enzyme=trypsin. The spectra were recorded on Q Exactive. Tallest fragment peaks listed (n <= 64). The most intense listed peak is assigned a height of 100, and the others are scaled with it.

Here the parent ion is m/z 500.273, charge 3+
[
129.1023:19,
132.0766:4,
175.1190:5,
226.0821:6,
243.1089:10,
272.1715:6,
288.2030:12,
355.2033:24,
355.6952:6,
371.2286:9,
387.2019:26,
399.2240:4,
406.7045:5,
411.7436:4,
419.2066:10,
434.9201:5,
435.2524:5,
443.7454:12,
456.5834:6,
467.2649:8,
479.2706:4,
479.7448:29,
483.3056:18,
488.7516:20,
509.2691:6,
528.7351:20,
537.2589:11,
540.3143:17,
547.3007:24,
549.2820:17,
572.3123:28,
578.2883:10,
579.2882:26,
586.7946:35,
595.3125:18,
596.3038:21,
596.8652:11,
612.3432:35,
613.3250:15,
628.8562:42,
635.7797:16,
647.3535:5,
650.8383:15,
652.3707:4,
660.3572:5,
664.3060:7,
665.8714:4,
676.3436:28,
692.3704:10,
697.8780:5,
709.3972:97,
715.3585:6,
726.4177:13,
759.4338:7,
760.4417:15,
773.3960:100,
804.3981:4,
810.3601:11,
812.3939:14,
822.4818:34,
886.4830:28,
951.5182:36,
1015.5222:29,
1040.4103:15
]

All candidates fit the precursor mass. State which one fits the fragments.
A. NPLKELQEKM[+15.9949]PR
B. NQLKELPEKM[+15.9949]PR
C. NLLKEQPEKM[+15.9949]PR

The answer is NQLKELPEKM[+15.9949]PR, option B. Matching the b and y ions to the spectrum gives 6 for A, 15 for B and 8 for C.

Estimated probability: 0.99
Assigned peaks:
mz,ion
773.3960,y6
709.3972,y6-CH4SO
628.8562,y10²⁺
951.5182,y8-CH4SO
612.3432,y5-CH4SO
822.4818,y7-CH4SO
1015.5222,y8
676.3436,y5
886.4830,y7
572.3123,y9²⁺
387.2019,y6²⁺
355.2033,y6-CH4SO²⁺
547.3007,y4
596.3038,b5-NH3
483.3056,y4-CH4SO
540.3143,y9-CH4SO²⁺
613.3250,b5
726.4177,b6
443.7454,y7²⁺
243.1089,b2
419.2066,y3
371.2286,internal-LKE
467.2649,b4-NH3
272.1715,y2
226.0821,b2-NH3
175.1190,y1
411.7436,y7-CH4SO²⁺